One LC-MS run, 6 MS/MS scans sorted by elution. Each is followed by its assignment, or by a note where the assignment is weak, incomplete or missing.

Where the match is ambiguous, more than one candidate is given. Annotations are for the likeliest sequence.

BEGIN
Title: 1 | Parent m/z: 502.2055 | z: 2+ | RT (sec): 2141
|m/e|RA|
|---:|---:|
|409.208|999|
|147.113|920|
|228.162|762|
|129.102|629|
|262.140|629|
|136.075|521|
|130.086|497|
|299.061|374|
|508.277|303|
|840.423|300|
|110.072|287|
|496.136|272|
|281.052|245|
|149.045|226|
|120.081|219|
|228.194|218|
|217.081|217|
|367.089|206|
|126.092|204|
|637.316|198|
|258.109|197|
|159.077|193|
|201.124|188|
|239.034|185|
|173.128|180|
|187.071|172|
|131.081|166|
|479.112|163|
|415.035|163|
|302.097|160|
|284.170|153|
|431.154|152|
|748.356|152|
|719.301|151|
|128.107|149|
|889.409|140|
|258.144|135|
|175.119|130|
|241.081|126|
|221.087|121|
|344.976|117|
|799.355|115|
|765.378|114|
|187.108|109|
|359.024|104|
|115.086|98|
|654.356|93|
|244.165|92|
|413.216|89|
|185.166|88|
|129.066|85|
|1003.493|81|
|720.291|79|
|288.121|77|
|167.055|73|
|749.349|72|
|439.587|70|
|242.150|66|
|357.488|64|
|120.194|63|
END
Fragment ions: 147.113: y1 +K, 262.140: y2 +D, 409.208: y3 +F, 508.277: y4 +V, 637.316: y5 +E, 765.378: y6 +Q, 239.034: b2 +SC[Trioxidation], 367.089: b3 +Q, 496.136: b4 +E, 129.102: y1-H2O, 130.086: y1-NH3, 748.356: y6-NH3, 479.112: b4-NH3, 120.081: F immonium
Sequence: SC[Trioxidation]QEVFDK (confidence 90%)
Modified residues: trioxidation on C2
Matched intensity: 42%
Bonds covered: 6 of 7
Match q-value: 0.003
From protein: Beta-1,4-glucuronyltransferase 1 (B4GAT1, O43505)
Protein positions: 181-188
Neutral mass: 1002.396 Da

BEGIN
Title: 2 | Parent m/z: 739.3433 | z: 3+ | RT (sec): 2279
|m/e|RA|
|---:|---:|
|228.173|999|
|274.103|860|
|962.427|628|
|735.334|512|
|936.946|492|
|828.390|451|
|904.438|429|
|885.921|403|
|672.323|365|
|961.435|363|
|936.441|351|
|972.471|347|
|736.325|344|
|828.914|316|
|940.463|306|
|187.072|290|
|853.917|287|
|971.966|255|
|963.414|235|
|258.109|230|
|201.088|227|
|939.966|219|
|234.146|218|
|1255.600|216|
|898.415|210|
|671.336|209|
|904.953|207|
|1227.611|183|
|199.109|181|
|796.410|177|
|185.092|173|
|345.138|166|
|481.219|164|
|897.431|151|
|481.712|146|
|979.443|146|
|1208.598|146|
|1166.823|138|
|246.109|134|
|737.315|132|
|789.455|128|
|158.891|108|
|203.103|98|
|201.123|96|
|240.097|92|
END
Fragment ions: 234.146: y2 +SK, 735.334: y6, 961.435: y8 +PE, 481.219: y8++, 885.921: y16++, 936.441: y17++ +T, 971.966: y18++ +A, 274.103: b3 +SGE, 345.138: b4 +A, 1255.600: b13, 671.336: y6-CH4SO, 897.431: y8-CH4SO, 853.917: y16-CH4SO++, 939.966: y18-CH4SO++, 246.109: a3, 240.097: internal GEA-H2O, 258.109: internal GEA, 936.946: y17++ isotope, 940.463: y18-CH4SO++ isotope, 972.471: y18++ isotope
Sequence: SGEATDGARPQ[Deamidated]ALPEPM[Oxidation]QESK (confidence 75%); or SGEATDGARPQ[Deamidated]ALPEP[Oxidation]MQESK (confidence 5%); or none of these (confidence 20%)
These differ only in where the modification sits.
Neutral mass: 2215.008 Da

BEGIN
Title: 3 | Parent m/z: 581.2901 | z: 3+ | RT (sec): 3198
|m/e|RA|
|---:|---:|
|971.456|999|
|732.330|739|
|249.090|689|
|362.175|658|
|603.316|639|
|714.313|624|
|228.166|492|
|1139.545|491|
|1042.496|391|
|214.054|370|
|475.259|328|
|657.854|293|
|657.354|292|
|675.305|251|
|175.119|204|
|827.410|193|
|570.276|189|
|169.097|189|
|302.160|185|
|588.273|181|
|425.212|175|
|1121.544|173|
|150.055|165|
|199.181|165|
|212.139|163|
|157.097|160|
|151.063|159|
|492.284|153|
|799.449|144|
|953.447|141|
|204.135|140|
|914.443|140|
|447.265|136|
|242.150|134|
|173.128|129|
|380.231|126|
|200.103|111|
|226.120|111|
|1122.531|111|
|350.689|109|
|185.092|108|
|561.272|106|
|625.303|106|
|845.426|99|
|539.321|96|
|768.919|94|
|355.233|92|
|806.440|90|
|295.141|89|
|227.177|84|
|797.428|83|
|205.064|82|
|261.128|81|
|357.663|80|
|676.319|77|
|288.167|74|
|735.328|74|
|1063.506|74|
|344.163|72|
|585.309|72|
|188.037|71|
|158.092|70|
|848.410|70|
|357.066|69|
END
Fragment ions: nothing assigned
Sequence: unidentified
Neutral mass: 1740.848 Da

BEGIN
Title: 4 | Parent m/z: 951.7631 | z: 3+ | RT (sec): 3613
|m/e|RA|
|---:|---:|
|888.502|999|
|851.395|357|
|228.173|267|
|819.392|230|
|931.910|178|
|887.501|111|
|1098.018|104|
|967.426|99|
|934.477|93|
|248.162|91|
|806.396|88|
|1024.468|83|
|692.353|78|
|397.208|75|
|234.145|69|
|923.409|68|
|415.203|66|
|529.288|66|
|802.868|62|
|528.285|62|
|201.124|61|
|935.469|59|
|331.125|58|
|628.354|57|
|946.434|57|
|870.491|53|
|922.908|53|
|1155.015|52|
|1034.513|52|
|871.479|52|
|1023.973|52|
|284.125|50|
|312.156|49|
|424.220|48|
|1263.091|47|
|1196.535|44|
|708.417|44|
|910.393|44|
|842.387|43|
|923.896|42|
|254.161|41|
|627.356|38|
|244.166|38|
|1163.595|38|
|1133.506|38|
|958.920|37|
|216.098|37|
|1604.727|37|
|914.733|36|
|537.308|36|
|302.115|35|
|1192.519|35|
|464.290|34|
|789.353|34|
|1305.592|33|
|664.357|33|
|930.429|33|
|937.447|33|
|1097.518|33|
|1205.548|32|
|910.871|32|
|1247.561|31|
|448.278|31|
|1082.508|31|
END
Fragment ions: 248.162: y2 +TK, 448.278: y4 +SI, 1034.513: y9, 931.910: y17++, 967.426: y18++ +A, 1023.973: y19++ +L, 1097.518: y20++ +F, 1155.015: y21++ +D, 1205.548: y22++ +T, 201.124: b2 +LS, 922.908: y17-H2O++, 923.409: y17-NH3++, 958.920: y18-NH3++, 1196.535: y22-H2O++, 312.156: b3-H2O, 789.353: b7-H2O, 1024.468: y19++ isotope
Sequence: LSENTDFLAPGVSSFTDSNQQESITK plus a calcium ion in place of two protons (+37.947 Da), site not determined (confidence 40%); or none of these (confidence 60%)
Neutral mass: 2852.267 Da

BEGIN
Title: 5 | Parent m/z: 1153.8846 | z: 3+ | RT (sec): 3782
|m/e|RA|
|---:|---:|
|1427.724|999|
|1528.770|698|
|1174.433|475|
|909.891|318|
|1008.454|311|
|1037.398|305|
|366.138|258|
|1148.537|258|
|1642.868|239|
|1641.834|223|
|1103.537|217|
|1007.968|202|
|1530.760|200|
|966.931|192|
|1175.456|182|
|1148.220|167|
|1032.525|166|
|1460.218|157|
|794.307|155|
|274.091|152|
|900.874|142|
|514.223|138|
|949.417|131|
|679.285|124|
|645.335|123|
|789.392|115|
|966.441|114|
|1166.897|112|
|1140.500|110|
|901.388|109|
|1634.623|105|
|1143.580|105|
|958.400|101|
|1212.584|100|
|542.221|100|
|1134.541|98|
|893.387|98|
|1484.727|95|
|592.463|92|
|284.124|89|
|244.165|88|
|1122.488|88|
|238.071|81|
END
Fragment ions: 1032.525: y8, 1103.537: y9 +A, 1427.724: y12 +PNL, 1528.770: y13 +T, 1641.834: y14 +I, 1143.580: y19++, 542.221: b5, 679.285: b6 +H, 794.307: b7 +D, 1037.398: b9 +QD, 1174.433: b10 +H, 909.891: b15++, 966.441: b16++ +I, 1122.488: b19++ +TPN, 900.874: b15-H2O++, 901.388: b15-NH3++, 1007.968: b17-H2O++, 1008.454: b17-NH3++, 514.223: a5, 1148.220: precursor-NH3+++, 645.335: internal PTFNK[Carbamidomethyl]
Sequence: TDTSHHDQDHPTFNK[Carbamidomethyl]ITPNLAEFAFSLYR (confidence 35%); or none of these (confidence 65%)
Neutral mass: 3458.632 Da

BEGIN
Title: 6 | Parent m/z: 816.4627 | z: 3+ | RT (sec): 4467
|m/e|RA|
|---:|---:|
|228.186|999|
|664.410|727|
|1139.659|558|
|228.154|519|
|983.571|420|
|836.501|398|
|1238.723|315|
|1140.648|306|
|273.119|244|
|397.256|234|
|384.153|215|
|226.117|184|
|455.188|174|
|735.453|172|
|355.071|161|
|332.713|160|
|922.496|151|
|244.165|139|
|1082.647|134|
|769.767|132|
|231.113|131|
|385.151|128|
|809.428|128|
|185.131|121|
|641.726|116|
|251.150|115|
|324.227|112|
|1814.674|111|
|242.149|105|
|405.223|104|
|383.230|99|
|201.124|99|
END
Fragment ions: 397.256: y3 +HLK, 664.410: y6 +PGL, 332.713: y6++, 735.453: y7 +A, 836.501: y8 +T, 983.571: y9 +F, 1082.647: y10 +V, 1139.659: y11 +G, 1238.723: y12 +V, 384.153: b4, 455.188: b5 +A, 809.428: b8 +QLL, 922.496: b9 +L, 201.124: internal LS, 226.117: internal APG, 242.149: internal QL, 251.150: internal LH, 405.223: internal PGLH
Sequence: AD[Dehydrated]SQAQLLLSTVVGVFTAPGLHLK (confidence 60%); or ADS[Dehydrated]QAQLLLSTVVGVFTAPGLHLK (confidence 25%); or none of these (confidence 15%)
These differ only in where the modification sits.
From protein: Angiotensinogen (AGT, P01019)
Protein positions: 188-211
Neutral mass: 2446.366 Da

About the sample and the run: Organism(s): Homo sapiens. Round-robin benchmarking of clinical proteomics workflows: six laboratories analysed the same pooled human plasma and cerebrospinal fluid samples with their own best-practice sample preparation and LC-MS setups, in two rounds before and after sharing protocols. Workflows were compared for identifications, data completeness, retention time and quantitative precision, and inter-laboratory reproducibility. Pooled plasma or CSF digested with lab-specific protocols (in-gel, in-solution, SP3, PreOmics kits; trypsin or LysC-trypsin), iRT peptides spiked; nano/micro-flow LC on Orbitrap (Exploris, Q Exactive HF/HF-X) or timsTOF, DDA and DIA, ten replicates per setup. The digestion used trypsin. The fragmentation method was HCD.